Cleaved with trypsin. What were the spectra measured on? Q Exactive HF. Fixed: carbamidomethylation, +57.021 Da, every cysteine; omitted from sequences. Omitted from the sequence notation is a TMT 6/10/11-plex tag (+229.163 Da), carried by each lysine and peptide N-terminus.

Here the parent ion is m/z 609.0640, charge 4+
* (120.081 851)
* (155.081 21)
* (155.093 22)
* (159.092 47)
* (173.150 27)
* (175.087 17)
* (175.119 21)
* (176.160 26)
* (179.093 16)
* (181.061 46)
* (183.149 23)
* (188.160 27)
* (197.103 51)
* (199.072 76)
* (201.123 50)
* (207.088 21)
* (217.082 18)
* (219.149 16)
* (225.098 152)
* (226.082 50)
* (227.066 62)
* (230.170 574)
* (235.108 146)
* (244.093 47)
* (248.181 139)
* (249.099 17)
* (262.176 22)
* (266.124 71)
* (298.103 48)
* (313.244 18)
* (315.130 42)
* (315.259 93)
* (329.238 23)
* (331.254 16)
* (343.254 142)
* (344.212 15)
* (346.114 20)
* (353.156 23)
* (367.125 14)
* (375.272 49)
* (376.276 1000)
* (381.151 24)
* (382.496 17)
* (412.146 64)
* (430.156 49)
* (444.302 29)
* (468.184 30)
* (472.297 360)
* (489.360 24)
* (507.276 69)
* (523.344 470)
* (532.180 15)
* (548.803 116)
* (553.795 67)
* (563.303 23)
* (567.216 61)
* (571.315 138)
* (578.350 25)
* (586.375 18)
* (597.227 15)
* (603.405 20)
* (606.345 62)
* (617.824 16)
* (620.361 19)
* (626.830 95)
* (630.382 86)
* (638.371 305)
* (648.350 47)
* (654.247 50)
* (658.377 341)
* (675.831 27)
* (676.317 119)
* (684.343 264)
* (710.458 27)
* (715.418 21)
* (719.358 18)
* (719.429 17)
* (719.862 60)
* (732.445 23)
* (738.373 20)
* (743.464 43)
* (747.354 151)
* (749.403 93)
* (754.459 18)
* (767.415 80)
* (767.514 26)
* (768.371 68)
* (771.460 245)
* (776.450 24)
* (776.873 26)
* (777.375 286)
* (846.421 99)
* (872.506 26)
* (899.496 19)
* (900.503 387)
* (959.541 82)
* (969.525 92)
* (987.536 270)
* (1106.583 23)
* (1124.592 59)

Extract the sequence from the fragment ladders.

The precursor at m/z 609.0640 with charge 4+ has a neutral mass of 2432.227 Da.

We read the y series from the C-terminus, starting from water plus a proton (19.018):
y1 376.276: +357.258 = K(+229.16)
y2 523.344: +147.068 = F
y3 638.371: +115.027 = D
y4 767.415: +129.044 = E
The whole peptide (MH+) lies 1665.82 above the last y ion, matching residues not identified by this step

With a proton (1.007) as the starting point, the b ladder from the N-terminus reads:
b1 343.254: +342.247 = L/I with the terminal +229.16
b2 472.297: +129.043 = E
b3 658.377: +186.080 = W
b4 771.460: +113.083 = L/I
b5 900.503: +129.043 = E
b6 987.536: +87.033 = S
b7 1124.592: +137.056 = H

Joining the ladders at b 1124.592 and y 767.415: 542.23 = residues not identified by this step

Putting the steps together: LEWLESH[542.23]EDFK. This is not a full sequence. Any L could be I.

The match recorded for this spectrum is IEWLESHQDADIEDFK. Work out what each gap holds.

542.23 Da is QDADI, whose residues add up to 542.234.
Total: 2432.227 Da calculated, 2432.227 Da from the precursor.

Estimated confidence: high
Fragment matches: y1 (376.276) | imm(F) (120.081) | cleaved tag (230.170) | y2 (523.344) | b5 (900.503) | b2 (472.297) | b3 (658.377) | y3 (638.371) | b11++ (777.375) | b6 (987.536) | b9++ (684.343) | b4 (771.460) | SH internal (225.098) | b1 (343.254) | b8++ (626.830) | a1 (315.259) | y4-H2O (749.403) | b6-H2O (969.525) | a3 (630.382) | a6 (959.541) | y4 (767.415) | ES-H2O internal (199.072) | HQ internal (266.124) | b11-H2O++ (768.371) | b7-H2O++ (553.795) | b10++ (719.862) | b7 (1124.592) | SH-CO internal (197.103) | QDAD internal (430.156) | QD internal (244.093) | imm(W) (159.092) | a4 (743.464) | QDA internal (315.130) | SHQD internal (468.184) | a2 (444.302) | b9-NH3++ (675.831) | a5 (872.506) | HQD internal (381.151) | b7-H2O (1106.583) | SHQ internal (353.156) | y2++ (262.176) | SH-H2O internal (207.088) | y3-H2O (620.361) | ES internal (217.082) | b8-H2O++ (617.824)